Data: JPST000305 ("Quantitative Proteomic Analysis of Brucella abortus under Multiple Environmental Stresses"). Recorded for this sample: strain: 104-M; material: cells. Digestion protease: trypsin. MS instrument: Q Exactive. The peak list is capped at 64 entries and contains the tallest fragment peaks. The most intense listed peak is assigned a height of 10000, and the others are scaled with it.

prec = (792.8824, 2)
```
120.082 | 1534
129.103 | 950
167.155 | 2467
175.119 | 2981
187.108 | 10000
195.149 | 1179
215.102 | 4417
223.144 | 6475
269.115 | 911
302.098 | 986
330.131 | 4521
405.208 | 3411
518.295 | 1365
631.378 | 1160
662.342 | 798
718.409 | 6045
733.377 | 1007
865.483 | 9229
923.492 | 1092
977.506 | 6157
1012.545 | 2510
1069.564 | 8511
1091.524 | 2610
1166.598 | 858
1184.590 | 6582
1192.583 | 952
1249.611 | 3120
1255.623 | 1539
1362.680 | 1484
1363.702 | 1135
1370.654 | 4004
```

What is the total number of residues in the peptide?
It contains 14 residues.

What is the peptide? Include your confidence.
DVDADGFFSLLTER
ID confidence: 99%
Alternatives: nothing close

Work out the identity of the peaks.
ion	m/z
Imm-F	120.082
y1	175.119
a2	187.108
b2	215.102
int. DAD	302.098
b3	330.131
y3	405.208
y4	518.295
y5	631.378
y6	718.409
y7	865.483
y8	1012.545
y9	1069.564
y10-H2O	1166.598
y10	1184.590
y11	1255.623
y12	1370.654

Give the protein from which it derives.
Inosine-uridine preferring nucleoside hydrolase (iunH, Q57A75), residues 315 to 328.

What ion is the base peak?
You are looking at a2 at m/z 187.108, which corresponds to the first 2 residues (DV), charge 1+, minus CO.

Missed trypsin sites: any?
Missed cleavages: none.